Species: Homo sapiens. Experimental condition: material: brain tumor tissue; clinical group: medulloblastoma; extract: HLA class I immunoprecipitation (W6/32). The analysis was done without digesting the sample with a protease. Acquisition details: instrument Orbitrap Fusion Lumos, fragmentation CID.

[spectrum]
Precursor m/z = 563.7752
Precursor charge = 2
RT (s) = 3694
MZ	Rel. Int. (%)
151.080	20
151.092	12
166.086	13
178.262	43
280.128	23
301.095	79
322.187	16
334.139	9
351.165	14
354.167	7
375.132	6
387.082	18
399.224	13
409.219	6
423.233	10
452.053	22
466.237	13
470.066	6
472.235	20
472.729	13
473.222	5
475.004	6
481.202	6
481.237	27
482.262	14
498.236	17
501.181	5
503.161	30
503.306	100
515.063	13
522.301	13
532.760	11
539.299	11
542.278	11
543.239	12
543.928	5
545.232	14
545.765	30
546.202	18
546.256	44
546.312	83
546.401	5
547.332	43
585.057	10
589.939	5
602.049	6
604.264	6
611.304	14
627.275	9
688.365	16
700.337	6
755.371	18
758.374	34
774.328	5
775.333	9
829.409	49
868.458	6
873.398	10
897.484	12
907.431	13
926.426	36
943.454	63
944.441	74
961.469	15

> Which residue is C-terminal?
Phenylalanine (F)

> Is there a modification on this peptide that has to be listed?
No, none.

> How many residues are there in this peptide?
It has 9 residues.

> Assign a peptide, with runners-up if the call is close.
EELKEFANF [99%]

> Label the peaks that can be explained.
166.09 y1 +F
280.13 y2 +N
351.17 y3 +A
498.24 y4 +F
627.28 y5 +E
755.37 y6 +K
868.46 y7 +L
961.47 b8
481.24 b8++
334.14 y3-NH3
481.20 y4-NH3
354.17 b3-H2O
482.26 b4-H2O
611.30 b5-H2O
758.37 b6-H2O
829.41 b7-H2O
943.45 b8-H2O
944.44 b8-NH3
472.24 b8-H2O++
472.73 b8-NH3++

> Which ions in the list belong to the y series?
y1, y2, y3, y4, y5, y6 and y7.

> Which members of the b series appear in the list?
b8.